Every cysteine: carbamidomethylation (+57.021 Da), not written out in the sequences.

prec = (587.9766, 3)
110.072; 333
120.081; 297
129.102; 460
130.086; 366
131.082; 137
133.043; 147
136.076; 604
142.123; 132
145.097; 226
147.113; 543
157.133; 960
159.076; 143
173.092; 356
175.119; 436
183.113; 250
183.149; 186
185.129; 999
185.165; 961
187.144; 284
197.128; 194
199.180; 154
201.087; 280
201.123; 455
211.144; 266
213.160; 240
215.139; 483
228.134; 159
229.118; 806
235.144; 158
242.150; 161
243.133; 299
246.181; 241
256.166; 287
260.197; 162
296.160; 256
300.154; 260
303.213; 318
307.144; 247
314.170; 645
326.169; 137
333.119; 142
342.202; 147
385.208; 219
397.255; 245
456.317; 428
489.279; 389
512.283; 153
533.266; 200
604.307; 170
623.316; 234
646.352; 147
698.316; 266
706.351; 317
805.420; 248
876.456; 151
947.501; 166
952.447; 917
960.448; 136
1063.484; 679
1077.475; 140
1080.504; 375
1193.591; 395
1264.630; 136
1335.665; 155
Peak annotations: y1 (175.119), y2 (303.213), y4 (489.279), y5 (604.307), y8 (952.447), y9 (1080.504), y10 (1193.591), y11 (1264.630), y12 (1335.665), b2 (185.129), b3 (314.170), y9-17 (1063.484), b3-18 (296.160), a2 (157.133), int(LAA) (256.166), int(AELA) (385.208)
Assignment: IAELAALQGTW[Trp->Kynurenin]DGEKR
Conf.: good
Intensity explained: 36%
Bond coverage: 11 of 15

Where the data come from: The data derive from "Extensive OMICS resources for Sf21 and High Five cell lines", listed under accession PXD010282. Species listed for the study: Spodoptera frugiperda and Trichoplusia ni. Experimental condition: strain: Sf21; material: cells; extract: tryptic peptides, high pH reversed-phase prefractionated; method: MaxQuant Andromeda peak list, HCD FTMS. Proteins were subjected to digestion with trypsin. The peak lists were processed by MaxQuant, which moves fragments of known charge to their 1+ m/z.